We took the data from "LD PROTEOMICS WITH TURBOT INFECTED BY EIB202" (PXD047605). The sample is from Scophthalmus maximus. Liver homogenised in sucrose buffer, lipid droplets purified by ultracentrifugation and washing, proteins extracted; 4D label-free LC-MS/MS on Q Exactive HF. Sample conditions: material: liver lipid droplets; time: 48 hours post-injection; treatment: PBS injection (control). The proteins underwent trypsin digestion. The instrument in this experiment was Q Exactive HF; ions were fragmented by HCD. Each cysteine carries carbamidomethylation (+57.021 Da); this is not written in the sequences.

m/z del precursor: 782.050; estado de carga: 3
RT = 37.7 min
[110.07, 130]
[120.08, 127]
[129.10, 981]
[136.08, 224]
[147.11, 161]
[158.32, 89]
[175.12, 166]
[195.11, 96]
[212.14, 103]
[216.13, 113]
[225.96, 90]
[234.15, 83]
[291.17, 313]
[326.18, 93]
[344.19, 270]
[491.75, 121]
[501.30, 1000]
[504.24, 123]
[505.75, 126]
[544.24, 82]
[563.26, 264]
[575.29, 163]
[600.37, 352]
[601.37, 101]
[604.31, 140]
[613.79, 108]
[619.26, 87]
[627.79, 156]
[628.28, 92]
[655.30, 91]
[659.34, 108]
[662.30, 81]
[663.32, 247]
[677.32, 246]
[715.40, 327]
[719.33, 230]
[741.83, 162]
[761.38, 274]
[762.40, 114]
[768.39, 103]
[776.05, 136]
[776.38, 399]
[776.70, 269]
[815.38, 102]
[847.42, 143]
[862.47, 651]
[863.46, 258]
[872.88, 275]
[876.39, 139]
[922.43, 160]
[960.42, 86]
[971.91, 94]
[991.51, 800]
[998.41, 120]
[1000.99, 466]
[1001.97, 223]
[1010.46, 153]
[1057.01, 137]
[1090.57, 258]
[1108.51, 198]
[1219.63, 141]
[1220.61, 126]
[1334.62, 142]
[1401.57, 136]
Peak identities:
y1 +K: 147.11
y2 +S: 234.15
y3 +G: 291.17
y5 +PI: 501.30
y6 +V: 600.37
y7 +D: 715.40
y8 +F: 862.47
y9 +E: 991.51
y10 +V: 1090.57
y11 +E: 1219.63
y17^2: 1000.99
y19^2 +SQ: 1108.51
b2 +KS: 216.13
b3 +Q: 344.19
b5 +PY: 604.31
b6 +D: 719.33
b7 +K: 847.42
b8^2 +Y: 505.75
b9^2 +D: 563.26
b10^2 +E: 627.79
b11^2 +V: 677.32
b12^2 +E: 741.83
b13^2 +F: 815.38
b14^2 +D: 872.88
b15^2 +V: 922.43
y1-H2O: 129.10
b3-H2O: 326.18
b10-NH3^2: 619.26
parent-H2O^3: 776.05
parent-NH3^3: 776.38
F immonium: 120.08
Y immonium: 136.08
Best hit: KSQPYDKYDEVEFDVPIGSK
Confidence in the match: 99%
Calculated mass: 2343.1271 Da; Bond coverage: 17 of 19; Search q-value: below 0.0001; Neutral mass: 2343.128 Da; Residues whose order the peaks leave open: P4-Y5, P16-I17